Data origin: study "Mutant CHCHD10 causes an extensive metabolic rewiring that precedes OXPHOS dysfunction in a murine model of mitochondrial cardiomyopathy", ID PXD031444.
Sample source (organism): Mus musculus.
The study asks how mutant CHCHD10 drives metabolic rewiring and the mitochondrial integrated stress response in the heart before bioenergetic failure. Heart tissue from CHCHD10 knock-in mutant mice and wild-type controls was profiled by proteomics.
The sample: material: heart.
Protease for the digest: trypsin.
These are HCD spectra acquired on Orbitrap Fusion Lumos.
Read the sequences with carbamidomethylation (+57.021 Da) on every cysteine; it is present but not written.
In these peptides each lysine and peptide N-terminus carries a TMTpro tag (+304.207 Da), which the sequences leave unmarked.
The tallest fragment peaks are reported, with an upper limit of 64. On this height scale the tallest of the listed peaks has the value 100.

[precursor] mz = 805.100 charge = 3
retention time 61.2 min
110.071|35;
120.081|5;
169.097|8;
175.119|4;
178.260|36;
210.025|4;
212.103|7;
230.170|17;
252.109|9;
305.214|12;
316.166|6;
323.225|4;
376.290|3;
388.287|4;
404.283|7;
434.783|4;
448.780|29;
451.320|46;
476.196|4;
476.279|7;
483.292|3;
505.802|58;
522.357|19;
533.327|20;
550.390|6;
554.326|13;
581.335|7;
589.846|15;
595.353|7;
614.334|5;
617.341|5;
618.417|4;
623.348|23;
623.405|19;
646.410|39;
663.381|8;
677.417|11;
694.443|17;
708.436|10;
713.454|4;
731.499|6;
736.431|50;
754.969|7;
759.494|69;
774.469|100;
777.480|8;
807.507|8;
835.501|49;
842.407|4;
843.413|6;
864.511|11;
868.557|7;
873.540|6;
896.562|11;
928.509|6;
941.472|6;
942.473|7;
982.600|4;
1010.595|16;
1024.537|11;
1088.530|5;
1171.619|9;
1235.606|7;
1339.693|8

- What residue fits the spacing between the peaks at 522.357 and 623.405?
  A gap of 101.048 fits threonine (T), residue mass 101.048.

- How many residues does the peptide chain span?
  The peptide has 16 residues.

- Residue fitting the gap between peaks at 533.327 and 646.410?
  The spacing of 113.083 matches leucine or isoleucine (L/I), whose residue mass is 113.084.

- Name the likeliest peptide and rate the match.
  VELLHNPAFCSM[Oxidation]ATAK
Assignment confidence: 0.99
Other possibilities: n/a

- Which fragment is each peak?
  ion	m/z
b(4)	759.494
b(6)++	505.802
y(1)	451.320
b(3)	646.410
imm(H)	110.071
b(5)++	448.780
b(2)	533.327
y(3)	623.405
y(2)	522.357
y(4)	694.443
b(6)	1010.595
b(8)++	589.846
b(7)++	554.326
intact tag	305.214
y(4)-NH3	677.417
y(7)-CH4SO	1024.537
y(6)-CH4SO	864.511
int HN	252.109
y(5)-CH4SO	777.480
y(10)-CH4SO	1339.693
b(9)++	663.381
int PA	169.097
int NP	212.103
b(1)	404.283
b(8)-NH3++	581.335
y(8)	1235.606
a(4)	731.499
int PAF	316.166
y(6)	928.509
imm(F)	120.081
a(3)	618.417
a(6)	982.600
int PAFC	476.196
a(1)	376.290
Likely interfering peptide: GNFLVPPEK (2+, m/z 804.99): b(2) 476.279, b(3) 623.348, b(4) 736.431, y(4) 774.469, b(5) 835.501, y(5) 873.540